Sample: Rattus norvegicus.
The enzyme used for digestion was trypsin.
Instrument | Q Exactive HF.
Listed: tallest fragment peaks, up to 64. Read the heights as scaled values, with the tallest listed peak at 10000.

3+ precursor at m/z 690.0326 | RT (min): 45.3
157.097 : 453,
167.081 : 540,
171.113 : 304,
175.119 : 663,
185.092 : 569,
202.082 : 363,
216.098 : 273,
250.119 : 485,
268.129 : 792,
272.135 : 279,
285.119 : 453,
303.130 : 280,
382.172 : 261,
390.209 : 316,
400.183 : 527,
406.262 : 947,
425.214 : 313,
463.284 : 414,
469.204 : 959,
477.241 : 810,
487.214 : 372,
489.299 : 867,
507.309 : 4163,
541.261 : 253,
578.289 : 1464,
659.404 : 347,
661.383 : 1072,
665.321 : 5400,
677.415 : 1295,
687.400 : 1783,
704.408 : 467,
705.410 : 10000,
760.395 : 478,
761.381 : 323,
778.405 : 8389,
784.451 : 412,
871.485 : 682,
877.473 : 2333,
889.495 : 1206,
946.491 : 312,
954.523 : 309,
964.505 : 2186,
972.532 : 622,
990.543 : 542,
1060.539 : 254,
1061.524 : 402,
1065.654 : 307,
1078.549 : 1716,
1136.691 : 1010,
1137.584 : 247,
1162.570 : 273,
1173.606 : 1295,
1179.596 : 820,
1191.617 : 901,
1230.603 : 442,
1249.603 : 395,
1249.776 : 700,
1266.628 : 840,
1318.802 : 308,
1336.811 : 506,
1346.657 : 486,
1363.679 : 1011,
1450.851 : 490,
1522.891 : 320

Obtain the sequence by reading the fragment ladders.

The precursor is at m/z 690.0326, its charge is 3+, and its neutral mass is 2067.076 Da.

y ladder (C-terminus first), start = water + proton (19.018):
y1 175.119: +156.101 = R
y3 390.209: +215.090 = a gap that may be N + T, or Q + S (this step gives no order)
y4 477.241: +87.032 = S
y5 578.289: +101.048 = T
y6 665.321: +87.032 = S
y7 778.405: +113.084 = L/I
y8 877.473: +99.068 = V
y9 964.505: +87.032 = S
y10 1078.549: +114.044 = N
y11 1179.596: +101.047 = T
y12 1266.628: +87.032 = S
y13 1363.679: +97.051 = P
End of the y ladder to MH+: 704.40 = a gap, not read here

b ions: N-terminus first, starting mass one proton (1.007):
b1 406.262: +405.255 = T with the terminal +304.21
b2 507.309: +101.047 = T
b4 705.410: +198.101 = a gap that may be P + T (this step gives no order)
b6 889.495: +184.085 = a gap that may be P + S (this step gives no order)
b7 990.543: +101.048 = T
b9 1191.617: +201.074 = a gap that may be N + S (this step gives no order)

These singly charged ions give only part of the sequence: (+304.21)-TT<198.101>PSTNSVLSTS<215.090>R. Any L could be I.

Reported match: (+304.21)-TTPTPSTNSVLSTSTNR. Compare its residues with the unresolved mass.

198.101 = PT (calculated 198.100)
215.090 = TN (calculated 215.091)
Calculated mass 2067.077 Da; observed 2067.076 Da.

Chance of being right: 0.99
Peak labels:
m/z 157.097: internal-PS-CO
m/z 167.081: internal-PS-H2O
m/z 175.119: y1+
m/z 185.092: internal-PS
m/z 202.082: internal-NS
m/z 216.098: internal-TN
m/z 272.135: y2-NH3+
m/z 285.119: internal-STN-H2O
m/z 303.130: internal-STN
m/z 390.209: y3+
m/z 400.183: internal-PSTN
m/z 406.262: b1+
m/z 477.241: y4+
m/z 487.214: internal-PSTNS
m/z 489.299: b2-H2O+
m/z 507.309: b2+
m/z 578.289: y5+
m/z 665.321: y6+
m/z 677.415: a4+
m/z 687.400: b4-H2O+
m/z 705.410: b4+
m/z 760.395: y7-H2O+
m/z 761.381: y7-NH3+
m/z 778.405: y7+
m/z 784.451: b5-H2O+
m/z 871.485: b6-H2O+
m/z 877.473: y8+
m/z 889.495: b6+
m/z 946.491: y9-H2O+
m/z 964.505: y9+
m/z 972.532: b7-H2O+
m/z 990.543: b7+
m/z 1060.539: y10-H2O+
m/z 1061.524: y10-NH3+
m/z 1078.549: y10+
m/z 1162.570: y11-NH3+
m/z 1173.606: b9-H2O+
m/z 1179.596: y11+
m/z 1191.617: b9+
m/z 1249.603: y12-NH3+
m/z 1266.628: y12+
m/z 1346.657: y13-NH3+
m/z 1363.679: y13+